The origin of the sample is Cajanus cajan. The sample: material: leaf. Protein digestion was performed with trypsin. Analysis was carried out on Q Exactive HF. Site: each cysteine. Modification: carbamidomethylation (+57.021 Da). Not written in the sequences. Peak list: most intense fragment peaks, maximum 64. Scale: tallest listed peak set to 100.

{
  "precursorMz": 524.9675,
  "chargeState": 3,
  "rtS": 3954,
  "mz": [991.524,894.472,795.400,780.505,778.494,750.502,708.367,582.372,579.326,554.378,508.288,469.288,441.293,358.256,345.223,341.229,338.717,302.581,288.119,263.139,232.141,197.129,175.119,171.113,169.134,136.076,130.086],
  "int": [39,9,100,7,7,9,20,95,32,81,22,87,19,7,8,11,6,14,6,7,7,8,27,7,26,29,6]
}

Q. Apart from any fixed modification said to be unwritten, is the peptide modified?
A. None.

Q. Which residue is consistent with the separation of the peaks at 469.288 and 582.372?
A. The residue matching the gap of 113.084 is leucine or isoleucine (L/I), residue mass 113.084.

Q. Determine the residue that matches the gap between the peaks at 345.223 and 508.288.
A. With a residue mass of 163.063, tyrosine (Y) matches the gap of 163.065.

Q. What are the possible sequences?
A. RIAQIPVSEAYLGR (almost certain, 99%)

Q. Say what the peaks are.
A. 175.119: y(1) +R, 232.141: y(2) +G, 345.223: y(3) +L, 508.288: y(4) +Y, 579.326: y(5) +A, 708.367: y(6) +E, 795.400: y(7) +S, 894.472: y(8) +V, 991.524: y(9) +P, 341.229: b(3) +RIA, 469.288: b(4) +Q, 582.372: b(5) +I, 778.494: b(7) +PV, 441.293: a(4), 554.378: a(5), 750.502: a(7), 169.134: int PV-CO, 171.113: int LG, 197.129: int PV, 288.119: int SEA, 136.076: immonium Y

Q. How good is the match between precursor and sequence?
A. Computed m/z 524.9667, giving +1.5 ppm error.

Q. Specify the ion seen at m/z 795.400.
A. m/z 795.400 is labelled y(7), which refers to the last 7 residues (SEAYLGR), charge 1+.